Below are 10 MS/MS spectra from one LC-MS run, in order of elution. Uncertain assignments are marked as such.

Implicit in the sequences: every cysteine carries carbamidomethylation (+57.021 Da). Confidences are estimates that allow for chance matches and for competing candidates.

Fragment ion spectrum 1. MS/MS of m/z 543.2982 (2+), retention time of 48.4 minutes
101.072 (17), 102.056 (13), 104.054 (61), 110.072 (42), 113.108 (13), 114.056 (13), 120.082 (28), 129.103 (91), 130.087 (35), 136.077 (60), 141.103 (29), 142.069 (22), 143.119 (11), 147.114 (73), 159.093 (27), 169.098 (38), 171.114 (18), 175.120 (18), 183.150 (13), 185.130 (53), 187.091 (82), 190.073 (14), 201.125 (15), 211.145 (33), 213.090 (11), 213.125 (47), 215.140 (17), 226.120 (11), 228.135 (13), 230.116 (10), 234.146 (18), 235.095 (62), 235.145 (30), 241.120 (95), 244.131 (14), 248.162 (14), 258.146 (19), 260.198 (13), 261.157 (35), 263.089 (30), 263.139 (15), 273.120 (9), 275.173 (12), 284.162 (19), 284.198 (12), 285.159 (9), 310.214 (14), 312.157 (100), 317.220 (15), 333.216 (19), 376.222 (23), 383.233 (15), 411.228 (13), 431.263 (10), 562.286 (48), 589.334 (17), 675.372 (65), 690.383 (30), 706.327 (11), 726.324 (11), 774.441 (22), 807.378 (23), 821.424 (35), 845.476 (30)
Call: no reliable match
Precursor neutral mass: 1084.582 Da

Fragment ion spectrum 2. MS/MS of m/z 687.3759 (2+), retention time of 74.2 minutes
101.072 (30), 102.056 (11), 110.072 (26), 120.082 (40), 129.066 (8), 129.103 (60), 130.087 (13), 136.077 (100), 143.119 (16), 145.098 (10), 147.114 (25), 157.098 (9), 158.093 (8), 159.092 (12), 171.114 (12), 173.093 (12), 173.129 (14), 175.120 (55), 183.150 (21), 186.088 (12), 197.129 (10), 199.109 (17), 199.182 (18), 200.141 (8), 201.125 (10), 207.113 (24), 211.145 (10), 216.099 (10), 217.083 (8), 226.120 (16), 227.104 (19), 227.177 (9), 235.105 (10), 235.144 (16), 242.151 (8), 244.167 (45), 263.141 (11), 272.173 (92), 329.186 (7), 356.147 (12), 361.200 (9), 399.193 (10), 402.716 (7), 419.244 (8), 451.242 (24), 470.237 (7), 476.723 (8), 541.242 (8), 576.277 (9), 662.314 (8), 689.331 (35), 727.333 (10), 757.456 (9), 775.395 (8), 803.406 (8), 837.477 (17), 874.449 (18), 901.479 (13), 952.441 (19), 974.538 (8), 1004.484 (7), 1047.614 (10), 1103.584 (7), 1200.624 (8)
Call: FGNQAVVISVDPK
Match confidence: 0.30
Close rivals: VYPLPHM(+15.99)FVVR [0.10]; another sequence or form [0.60]
Precursor neutral mass: 1372.737 Da
Peak annotations, assuming the first: {"147.114": "y1", "244.167": "y2", "757.456": "y7", "129.103": "y1-H2O", "130.087": "y1-NH3", "101.072": "immonium Q", "120.082": "immonium F"}

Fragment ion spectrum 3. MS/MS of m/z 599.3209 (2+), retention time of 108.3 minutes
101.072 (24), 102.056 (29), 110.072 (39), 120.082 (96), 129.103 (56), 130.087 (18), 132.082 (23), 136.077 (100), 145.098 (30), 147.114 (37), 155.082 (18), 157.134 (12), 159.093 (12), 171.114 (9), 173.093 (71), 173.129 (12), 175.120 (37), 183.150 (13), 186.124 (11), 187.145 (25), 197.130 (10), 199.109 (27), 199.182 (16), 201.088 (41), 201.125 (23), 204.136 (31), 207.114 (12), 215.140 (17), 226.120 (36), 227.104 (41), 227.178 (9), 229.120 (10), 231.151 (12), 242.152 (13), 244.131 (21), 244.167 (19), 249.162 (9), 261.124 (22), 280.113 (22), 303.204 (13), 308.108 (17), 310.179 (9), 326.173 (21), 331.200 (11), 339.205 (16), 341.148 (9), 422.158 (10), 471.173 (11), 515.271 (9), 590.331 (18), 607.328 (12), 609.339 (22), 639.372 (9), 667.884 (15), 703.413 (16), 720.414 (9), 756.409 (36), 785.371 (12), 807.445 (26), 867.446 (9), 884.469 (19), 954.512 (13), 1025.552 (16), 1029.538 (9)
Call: TAAFSLTMLSR
Match confidence: 0.90
Intensity explained: 27%
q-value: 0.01
Protein match: ATP-dependent RNA helicase DBP5 (DBP5, Q5AJD0)
Residues: 203-213
Precursor neutral mass: 1196.627 Da
Order taken from the database: T1-A2, T7-S10
Peak annotations: {"175.120": "y1", "607.328": "y5", "720.414": "y6", "807.445": "y7", "954.512": "y8", "1025.552": "y9", "173.093": "b2", "244.131": "b3", "155.082": "b2-H2O", "226.120": "b3-H2O", "145.098": "a2", "120.082": "immonium F"}

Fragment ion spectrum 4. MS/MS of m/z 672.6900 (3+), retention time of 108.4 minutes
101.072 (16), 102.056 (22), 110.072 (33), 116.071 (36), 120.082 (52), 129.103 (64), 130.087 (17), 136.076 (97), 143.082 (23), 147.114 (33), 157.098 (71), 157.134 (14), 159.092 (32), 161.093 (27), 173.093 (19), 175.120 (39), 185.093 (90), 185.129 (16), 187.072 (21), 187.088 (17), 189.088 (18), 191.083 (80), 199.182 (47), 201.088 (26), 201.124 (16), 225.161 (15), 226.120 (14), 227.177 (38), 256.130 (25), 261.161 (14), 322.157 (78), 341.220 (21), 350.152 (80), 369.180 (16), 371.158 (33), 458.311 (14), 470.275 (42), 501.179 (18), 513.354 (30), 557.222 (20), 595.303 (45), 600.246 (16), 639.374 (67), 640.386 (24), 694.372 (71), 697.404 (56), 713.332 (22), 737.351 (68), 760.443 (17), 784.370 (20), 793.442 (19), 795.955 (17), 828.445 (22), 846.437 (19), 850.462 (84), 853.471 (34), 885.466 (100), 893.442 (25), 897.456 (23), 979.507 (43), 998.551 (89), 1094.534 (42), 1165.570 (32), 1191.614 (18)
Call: LAPQCDVIIIGVPSENYK
Match confidence: 0.90
Intensity explained: 18%
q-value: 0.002
Protein match: Methylenetetrahydrofolate dehydrogenase [NAD(+)] (MTD1, A0A8H6C4I7)
Residues: 237-254
Precursor neutral mass: 2015.048 Da
Order taken from the database: L1-A2, P3-V7, G11-V12, P13-Y17
Peak annotations: {"147.114": "y1", "737.351": "y6", "369.180": "y6++", "893.442": "y8", "185.129": "b2", "784.370": "b7", "897.456": "b8", "129.103": "y1-H2O", "130.087": "y1-NH3", "157.134": "a2", "101.072": "immonium Q", "102.056": "immonium E", "136.076": "immonium Y"}

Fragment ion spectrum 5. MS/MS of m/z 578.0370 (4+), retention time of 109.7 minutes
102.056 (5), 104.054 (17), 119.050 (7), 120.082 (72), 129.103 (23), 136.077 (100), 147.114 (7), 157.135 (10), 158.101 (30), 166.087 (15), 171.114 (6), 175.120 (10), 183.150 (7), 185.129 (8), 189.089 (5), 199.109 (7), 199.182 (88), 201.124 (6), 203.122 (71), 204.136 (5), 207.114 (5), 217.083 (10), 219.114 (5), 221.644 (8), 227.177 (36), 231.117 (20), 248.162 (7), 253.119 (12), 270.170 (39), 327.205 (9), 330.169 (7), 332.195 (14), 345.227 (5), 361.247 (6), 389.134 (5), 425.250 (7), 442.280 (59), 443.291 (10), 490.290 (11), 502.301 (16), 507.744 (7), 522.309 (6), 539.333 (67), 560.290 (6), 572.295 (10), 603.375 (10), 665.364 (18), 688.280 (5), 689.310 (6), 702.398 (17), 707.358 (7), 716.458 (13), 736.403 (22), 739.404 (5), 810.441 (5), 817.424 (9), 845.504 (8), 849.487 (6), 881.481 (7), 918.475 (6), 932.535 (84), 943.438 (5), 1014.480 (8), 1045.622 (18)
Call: MVPTKPMCVEAFTDYPPLGR
Match confidence: 0.90
Intensity explained: 50%
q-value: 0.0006
Protein match: Elongation factor 1-alpha 1 (TEF1, P0CY35)
Residues: 402-421
Precursor neutral mass: 2308.119 Da
Order taken from the database: M1-V2, P3-F12, L18-G19
Peak annotations: {"175.120": "y1", "345.227": "y3", "442.280": "y4", "221.644": "y4++", "539.333": "y5", "270.170": "y5++", "702.398": "y6", "817.424": "y7", "918.475": "y8", "231.117": "b2", "425.250": "y4-NH3", "522.309": "y5-NH3", "203.122": "a2", "171.114": "int LG", "189.089": "int TD-CO", "199.109": "int PT", "217.083": "int TD", "219.114": "int AF", "327.205": "int PTK", "389.134": "int PMC", "688.280": "int PMCVEA", "102.056": "immonium E", "104.054": "immonium M", "120.082": "immonium F", "136.077": "immonium Y"}

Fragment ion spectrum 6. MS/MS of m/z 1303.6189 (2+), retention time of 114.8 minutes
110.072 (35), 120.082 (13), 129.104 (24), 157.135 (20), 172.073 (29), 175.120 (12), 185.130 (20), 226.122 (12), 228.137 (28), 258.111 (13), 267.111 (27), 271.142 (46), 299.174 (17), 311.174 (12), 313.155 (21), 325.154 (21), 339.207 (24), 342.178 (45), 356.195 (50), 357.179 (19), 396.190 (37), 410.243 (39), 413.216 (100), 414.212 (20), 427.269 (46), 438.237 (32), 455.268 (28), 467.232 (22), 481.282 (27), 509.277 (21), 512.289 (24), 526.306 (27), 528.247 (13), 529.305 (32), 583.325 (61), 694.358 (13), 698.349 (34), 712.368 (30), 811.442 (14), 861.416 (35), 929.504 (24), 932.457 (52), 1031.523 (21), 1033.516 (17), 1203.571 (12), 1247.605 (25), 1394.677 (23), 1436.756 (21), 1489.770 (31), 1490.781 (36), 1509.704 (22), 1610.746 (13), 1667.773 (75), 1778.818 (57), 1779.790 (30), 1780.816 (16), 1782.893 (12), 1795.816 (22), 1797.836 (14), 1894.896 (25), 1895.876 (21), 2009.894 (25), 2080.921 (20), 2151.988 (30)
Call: ALNGVAADVQGTDFSEVAYDAVHEK
Match confidence: 0.90
Intensity explained: 73%
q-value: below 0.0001
Protein match: Cofilin (COF1, A0A1D8PMW6)
Residues: 111-135
Precursor neutral mass: 2605.223 Da
Order taken from the database: A1-L2, S15-E16, H23-K25
Peak annotations: {"413.216": "y3", "512.289": "y4", "583.325": "y5", "698.349": "y6", "861.416": "y7", "932.457": "y8", "1031.523": "y9", "1247.605": "y11", "1394.677": "y12", "1509.704": "y13", "1610.746": "y14", "1667.773": "y15", "1795.816": "y16", "1894.896": "y17", "2009.894": "y18", "2080.921": "y19", "2151.988": "y20", "185.130": "b2", "299.174": "b3", "356.195": "b4", "455.268": "b5", "526.306": "b6", "712.368": "b8", "811.442": "b9", "129.104": "y1-H2O", "396.190": "y3-NH3", "1778.818": "y16-NH3", "438.237": "b5-NH3", "509.277": "b6-NH3", "694.358": "b8-H2O", "157.135": "a2", "427.269": "a5", "172.073": "int NG", "228.137": "int LN", "258.111": "int AAD", "267.111": "int HE", "271.142": "int NGV", "342.178": "int NGVA", "357.179": "int VAAD", "110.072": "immonium H", "120.082": "immonium F"}

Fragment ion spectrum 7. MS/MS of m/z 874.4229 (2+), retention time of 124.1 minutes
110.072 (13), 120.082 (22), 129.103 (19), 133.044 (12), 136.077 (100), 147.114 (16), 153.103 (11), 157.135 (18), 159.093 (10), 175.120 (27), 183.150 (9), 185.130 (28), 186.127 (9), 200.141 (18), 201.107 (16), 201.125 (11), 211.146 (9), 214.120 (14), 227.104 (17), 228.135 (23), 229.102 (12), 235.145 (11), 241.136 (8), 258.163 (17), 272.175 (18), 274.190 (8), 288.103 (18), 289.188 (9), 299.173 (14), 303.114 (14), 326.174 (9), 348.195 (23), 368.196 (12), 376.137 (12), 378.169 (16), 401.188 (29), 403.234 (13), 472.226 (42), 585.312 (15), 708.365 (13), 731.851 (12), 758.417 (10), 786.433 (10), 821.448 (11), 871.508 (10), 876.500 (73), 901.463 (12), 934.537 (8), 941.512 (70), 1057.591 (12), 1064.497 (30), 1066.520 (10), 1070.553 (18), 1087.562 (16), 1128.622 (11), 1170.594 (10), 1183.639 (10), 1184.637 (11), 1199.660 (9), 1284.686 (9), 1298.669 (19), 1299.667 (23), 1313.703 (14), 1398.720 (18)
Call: WVPMM(+15.99)SVDNTWLPR
Match confidence: 0.45
Close rivals: WVPM(+15.99)MSVDNTWLPR [0.45]
Protein match: Elongation factor 3 (CEF3, P25997)
Residues: 834-847
Precursor neutral mass: 1746.831 Da
Peak annotations, assuming the first: {"175.120": "y1", "272.175": "y2", "786.433": "y6", "901.463": "y7", "1087.562": "y9", "731.851": "y12++", "1170.594": "y10-CH4SO", "258.163": "a2", "159.093": "immonium W"}

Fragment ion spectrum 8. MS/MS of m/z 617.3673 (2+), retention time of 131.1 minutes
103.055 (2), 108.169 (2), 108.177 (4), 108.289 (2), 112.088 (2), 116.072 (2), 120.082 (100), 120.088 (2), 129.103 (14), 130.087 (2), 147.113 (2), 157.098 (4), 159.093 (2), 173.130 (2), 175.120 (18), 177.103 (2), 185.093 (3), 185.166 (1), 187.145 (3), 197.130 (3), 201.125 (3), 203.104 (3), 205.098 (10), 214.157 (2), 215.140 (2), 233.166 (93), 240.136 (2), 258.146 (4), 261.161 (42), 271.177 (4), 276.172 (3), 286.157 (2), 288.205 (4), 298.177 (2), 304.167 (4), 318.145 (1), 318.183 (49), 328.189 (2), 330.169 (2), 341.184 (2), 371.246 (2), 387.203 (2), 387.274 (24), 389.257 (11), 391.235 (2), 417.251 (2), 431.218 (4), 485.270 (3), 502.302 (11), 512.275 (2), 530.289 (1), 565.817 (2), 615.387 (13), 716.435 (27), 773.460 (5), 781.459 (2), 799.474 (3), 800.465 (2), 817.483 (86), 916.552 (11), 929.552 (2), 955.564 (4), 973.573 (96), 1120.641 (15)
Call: LFGVTTLDVLR
Match confidence: 0.98
Intensity explained: 92%
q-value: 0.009
Protein match: Malate dehydrogenase (MDH1-1, Q5AMP4)
Residues: 158-168
Precursor neutral mass: 1232.720 Da
Order taken from the database: none
Peak annotations: {"175.120": "y1", "288.205": "y2", "387.274": "y3", "502.302": "y4", "615.387": "y5", "716.435": "y6", "817.483": "y7", "916.552": "y8", "973.573": "y9", "1120.641": "y10", "261.161": "b2", "318.183": "b3", "417.251": "b4", "271.177": "y2-NH3", "485.270": "y4-NH3", "799.474": "y7-H2O", "955.564": "y9-H2O", "233.166": "a2", "389.257": "a4", "129.103": "int GV-CO", "157.098": "int GV", "173.130": "int VT-CO", "177.103": "int FG-CO", "185.093": "int TT-H2O", "187.145": "int TL-CO", "197.130": "int TL-H2O", "201.125": "int VT", "203.104": "int TT", "205.098": "int FG", "215.140": "int TL", "240.136": "int GVT-H2O", "258.146": "int GVT", "304.167": "int FGV", "328.189": "int LDV", "330.169": "int TLD", "431.218": "int TTLD", "112.088": "immonium R-NH3", "120.082": "immonium F"}

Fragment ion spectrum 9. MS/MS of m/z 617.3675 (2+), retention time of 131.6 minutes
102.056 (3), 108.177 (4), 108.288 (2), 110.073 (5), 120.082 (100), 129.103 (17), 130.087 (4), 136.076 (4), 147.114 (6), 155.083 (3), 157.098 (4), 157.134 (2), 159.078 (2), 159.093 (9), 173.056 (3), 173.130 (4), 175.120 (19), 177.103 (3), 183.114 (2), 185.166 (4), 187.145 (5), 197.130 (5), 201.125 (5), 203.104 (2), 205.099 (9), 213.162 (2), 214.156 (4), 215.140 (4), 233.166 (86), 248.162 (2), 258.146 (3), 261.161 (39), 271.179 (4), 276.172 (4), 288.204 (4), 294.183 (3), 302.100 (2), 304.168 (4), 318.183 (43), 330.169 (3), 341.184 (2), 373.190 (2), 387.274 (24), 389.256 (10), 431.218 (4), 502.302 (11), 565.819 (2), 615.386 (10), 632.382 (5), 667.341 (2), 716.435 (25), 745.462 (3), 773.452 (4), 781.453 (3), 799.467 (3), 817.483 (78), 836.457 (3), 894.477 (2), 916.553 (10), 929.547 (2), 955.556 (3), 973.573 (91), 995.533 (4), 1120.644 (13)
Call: LFGVTTLDVLR
Match confidence: 0.98
Intensity explained: 86%
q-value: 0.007
Protein match: Malate dehydrogenase (MDH1-1, Q5AMP4)
Residues: 158-168
Precursor neutral mass: 1232.720 Da
Order taken from the database: none
Peak annotations: {"175.120": "y1", "288.204": "y2", "387.274": "y3", "502.302": "y4", "615.386": "y5", "716.435": "y6", "817.483": "y7", "916.553": "y8", "973.573": "y9", "1120.644": "y10", "261.161": "b2", "318.183": "b3", "271.179": "y2-NH3", "799.467": "y7-H2O", "955.556": "y9-H2O", "233.166": "a2", "129.103": "int GV-CO", "157.098": "int GV", "173.130": "int VT-CO", "177.103": "int FG-CO", "183.114": "int VT-H2O", "185.166": "int VL-CO", "187.145": "int TL-CO", "197.130": "int TL-H2O", "201.125": "int VT", "203.104": "int TT", "205.099": "int FG", "213.162": "int VL", "215.140": "int TL", "258.146": "int GVT", "304.168": "int FGV", "330.169": "int TLD", "431.218": "int TTLD", "120.082": "immonium F"}

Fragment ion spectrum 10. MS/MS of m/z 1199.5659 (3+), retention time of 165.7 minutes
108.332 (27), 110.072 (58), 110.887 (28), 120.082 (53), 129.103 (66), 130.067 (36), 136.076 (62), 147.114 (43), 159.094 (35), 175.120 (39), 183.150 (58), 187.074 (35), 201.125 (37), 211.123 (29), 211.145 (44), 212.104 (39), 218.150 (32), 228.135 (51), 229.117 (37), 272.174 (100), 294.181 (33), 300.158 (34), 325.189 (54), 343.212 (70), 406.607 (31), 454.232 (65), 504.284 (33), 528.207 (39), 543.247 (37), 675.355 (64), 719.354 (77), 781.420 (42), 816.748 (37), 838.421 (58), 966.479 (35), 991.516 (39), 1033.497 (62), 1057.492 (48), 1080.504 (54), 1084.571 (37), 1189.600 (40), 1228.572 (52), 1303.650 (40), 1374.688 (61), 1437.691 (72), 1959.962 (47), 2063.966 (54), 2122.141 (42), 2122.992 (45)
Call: DALNEYPNLEDLVWTQEEPLNM(+15.99)GAYNFAAPR
Match confidence: 0.90
Intensity explained: 38%
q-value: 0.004
Protein match: 2-oxoglutarate dehydrogenase, mitochondrial (KGD1, A0A1D8PJ26)
Residues: 917-947
Precursor neutral mass: 3595.676 Da
Order taken from the database: D1-A2, N4-E5, Y6-E18, P19-M22, G23-A24, N26-A28
Peak annotations: {"175.120": "y1", "272.174": "y2", "343.212": "y3", "675.355": "y6", "838.421": "y7", "966.479": "y9", "1437.691": "y13", "719.354": "y13++", "187.074": "b2", "300.158": "b3", "543.247": "b5", "325.189": "int PNL", "454.232": "int PNLE", "120.082": "immonium F", "136.076": "immonium Y", "159.094": "immonium W"}

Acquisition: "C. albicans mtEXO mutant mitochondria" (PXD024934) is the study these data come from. The sample material stems from Candida albicans. Conditions of this sample: material: isolated mitochondria; extract: FASP trypsin digest. The peptides result from digestion with trypsin. Mass spectrometer LTQ Orbitrap Elite, fragmentation HCD.